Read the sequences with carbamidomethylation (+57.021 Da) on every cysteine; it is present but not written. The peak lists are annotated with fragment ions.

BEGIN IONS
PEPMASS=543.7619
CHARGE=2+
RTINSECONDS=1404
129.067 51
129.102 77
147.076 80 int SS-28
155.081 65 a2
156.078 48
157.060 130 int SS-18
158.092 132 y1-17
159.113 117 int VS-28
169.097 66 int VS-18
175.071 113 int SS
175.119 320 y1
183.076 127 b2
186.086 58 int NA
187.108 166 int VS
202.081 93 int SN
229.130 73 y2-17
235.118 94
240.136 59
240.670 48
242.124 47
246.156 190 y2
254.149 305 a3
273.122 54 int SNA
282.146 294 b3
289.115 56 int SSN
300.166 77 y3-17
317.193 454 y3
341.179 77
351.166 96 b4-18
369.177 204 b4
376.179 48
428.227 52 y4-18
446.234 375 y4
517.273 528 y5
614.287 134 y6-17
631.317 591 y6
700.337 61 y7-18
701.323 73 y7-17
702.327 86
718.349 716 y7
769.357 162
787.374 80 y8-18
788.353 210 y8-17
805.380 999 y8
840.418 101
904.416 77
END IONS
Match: (-17.03)-QAVSSNAEAAR [secure]
PTMs: cyclisation to pyroglutamate on the N-terminus
Formula: C43H71N15O18
Mass error: -0.8 ppm
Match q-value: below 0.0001
Protein: Bifunctional chorismate mutase/prephenate dehydratase (pheA, Q1LQH4)
Position in protein: 241-251
Protein's organism: Cupriavidus metallidurans
Observed mass: 1085.509 Da

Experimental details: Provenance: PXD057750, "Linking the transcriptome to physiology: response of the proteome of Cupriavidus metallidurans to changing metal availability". Taxon: Cupriavidus metallidurans CH34. Conditions of this sample: medium: Tris-buffered mineral salt medium with sodium gluconate. Digest: trypsin. Instrument: Orbitrap Exploris 480 (fragmentation by HCD).